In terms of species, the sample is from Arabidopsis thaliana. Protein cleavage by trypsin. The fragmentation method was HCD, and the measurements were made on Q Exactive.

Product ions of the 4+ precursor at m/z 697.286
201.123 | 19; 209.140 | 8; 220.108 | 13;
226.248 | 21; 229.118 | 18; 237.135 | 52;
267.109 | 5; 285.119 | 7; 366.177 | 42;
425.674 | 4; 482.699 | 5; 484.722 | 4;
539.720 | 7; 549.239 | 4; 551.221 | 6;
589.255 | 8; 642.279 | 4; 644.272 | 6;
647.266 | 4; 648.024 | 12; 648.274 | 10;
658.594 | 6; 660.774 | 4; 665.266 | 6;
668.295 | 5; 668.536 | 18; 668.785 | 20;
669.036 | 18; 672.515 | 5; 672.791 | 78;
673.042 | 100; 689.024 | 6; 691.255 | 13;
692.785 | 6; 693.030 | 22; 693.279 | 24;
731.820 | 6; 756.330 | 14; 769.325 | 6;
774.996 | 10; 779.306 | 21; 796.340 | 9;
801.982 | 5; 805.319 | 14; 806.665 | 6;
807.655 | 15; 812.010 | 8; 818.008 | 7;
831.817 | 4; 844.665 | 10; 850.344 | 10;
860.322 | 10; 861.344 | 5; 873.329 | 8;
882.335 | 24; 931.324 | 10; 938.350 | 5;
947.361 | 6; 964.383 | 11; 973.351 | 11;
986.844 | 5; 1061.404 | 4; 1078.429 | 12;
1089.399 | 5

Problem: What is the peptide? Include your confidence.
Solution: VHEPGS[Phospho]HNQEEGIDVNNANNHEHE
Probability correct: 0.99

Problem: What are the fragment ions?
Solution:
int(ID-28): 201.12
a2: 209.14
int(ID): 229.12
b2: 237.14
y2-18: 267.11
y2: 285.12
b3: 366.18
y7(2+): 425.67
y8(2+): 482.70
b9-98(2+): 484.72
y9(2+): 539.72
b10-98(2+): 549.24
y4: 551.22
y10(2+): 589.26
b12-98(2+): 642.28
y5: 665.27
y23(4+): 672.52
precursor-98(4+): 672.79
precursor-98(4+) M+1: 673.04
precursor-18(4+): 692.79
precursor-17(4+): 693.03
precursor-17(4+) M+1: 693.28
y13(2+): 731.82
b14-98(2+): 756.33
y6: 779.31
y14(2+): 796.34
b14(2+): 805.32
y21(3+): 807.66
y7: 850.34
b8: 938.35
y8-17: 947.36
y8: 964.38
y9-17: 1061.40
y9: 1078.43